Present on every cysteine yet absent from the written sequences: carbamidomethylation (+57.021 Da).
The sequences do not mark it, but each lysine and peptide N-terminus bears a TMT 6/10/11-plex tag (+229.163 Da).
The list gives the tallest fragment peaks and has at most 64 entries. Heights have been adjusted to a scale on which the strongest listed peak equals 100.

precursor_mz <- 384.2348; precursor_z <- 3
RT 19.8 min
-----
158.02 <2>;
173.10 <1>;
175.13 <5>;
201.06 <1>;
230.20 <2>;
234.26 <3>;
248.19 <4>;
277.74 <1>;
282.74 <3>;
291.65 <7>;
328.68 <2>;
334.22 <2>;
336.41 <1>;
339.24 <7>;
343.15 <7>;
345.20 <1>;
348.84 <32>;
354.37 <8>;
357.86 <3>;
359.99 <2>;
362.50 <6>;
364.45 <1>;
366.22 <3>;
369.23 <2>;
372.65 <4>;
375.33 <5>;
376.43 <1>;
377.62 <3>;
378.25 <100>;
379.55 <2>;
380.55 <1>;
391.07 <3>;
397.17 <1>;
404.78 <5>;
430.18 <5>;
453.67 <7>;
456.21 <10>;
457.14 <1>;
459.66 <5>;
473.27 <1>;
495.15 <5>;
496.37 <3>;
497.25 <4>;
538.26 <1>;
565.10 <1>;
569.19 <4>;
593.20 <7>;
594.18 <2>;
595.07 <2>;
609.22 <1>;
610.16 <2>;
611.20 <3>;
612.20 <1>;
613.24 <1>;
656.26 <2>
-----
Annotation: 175.13 (y1); 343.15 (y3); 456.21 (y4); 569.19 (y5); 328.68 (y6(2+)); 495.15 (b2); 378.25 (precursor-H2O(3+)); 457.14 (y4 M+1)
Suggested sequence: QHSILPAR
Match probability: 99%
Precursor error: +0.4 ppm | Share of listed intensity explained: 44% | Bonds covered: 5 of 7 | Order taken from the database: Q1-H2, P6-A7

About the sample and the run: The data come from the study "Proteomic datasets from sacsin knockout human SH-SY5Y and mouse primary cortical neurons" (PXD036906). This one is from Mus musculus. Proteolysis: trypsin. Method used for fragmentation: CID. Expect fragment mass errors of up to 0.5 m/z.